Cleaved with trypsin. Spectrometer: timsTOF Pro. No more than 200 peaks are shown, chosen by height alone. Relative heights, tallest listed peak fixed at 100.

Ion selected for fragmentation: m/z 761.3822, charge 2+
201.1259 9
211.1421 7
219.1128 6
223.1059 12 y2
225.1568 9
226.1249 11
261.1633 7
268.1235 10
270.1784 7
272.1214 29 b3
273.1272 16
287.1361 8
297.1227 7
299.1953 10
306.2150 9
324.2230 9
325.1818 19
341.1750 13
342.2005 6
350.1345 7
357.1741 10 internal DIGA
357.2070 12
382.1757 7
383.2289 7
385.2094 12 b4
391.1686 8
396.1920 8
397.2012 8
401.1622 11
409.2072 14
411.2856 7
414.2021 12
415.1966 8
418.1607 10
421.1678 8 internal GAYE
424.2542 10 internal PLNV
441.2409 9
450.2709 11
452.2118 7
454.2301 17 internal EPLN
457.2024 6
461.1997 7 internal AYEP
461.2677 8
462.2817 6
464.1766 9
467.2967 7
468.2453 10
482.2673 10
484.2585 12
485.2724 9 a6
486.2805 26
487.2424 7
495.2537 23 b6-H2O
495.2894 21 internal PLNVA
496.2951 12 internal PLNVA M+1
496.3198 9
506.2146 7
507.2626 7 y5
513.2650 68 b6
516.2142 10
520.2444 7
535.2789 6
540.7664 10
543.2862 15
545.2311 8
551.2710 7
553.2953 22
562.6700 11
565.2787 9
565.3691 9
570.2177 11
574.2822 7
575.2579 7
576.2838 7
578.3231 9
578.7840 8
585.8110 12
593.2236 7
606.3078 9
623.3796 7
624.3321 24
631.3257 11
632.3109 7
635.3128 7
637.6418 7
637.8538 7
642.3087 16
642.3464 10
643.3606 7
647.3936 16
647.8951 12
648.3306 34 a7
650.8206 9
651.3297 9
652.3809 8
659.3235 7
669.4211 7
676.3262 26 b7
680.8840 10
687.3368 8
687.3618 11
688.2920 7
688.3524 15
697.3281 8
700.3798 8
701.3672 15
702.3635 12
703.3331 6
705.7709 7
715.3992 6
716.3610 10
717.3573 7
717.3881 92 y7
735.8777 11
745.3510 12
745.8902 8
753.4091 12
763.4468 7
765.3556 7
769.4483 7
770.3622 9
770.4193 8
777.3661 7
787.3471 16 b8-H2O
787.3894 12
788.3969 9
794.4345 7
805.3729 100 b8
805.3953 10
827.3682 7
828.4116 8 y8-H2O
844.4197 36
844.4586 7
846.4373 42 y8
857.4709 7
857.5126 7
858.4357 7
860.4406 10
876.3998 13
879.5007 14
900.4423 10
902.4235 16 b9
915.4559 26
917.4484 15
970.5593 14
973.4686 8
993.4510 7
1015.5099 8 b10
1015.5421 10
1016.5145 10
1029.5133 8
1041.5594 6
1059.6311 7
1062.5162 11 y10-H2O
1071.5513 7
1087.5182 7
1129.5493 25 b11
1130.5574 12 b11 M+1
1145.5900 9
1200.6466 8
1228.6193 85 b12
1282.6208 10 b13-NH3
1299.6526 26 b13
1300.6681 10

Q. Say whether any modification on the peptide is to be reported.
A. None.

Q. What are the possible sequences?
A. GVDIGAYEPLNVAFG (99%)

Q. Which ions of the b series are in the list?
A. b3, b4, b6, b7, b8, b9, b10, b11, b12 and b13.

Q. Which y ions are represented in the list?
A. y2, y5, y7 and y8.

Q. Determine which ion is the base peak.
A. Assignment for m/z 805.3729: b8, i.e. the first 8 residues (GVDIGAYE), charge 1+.

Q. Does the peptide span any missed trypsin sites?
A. No, none.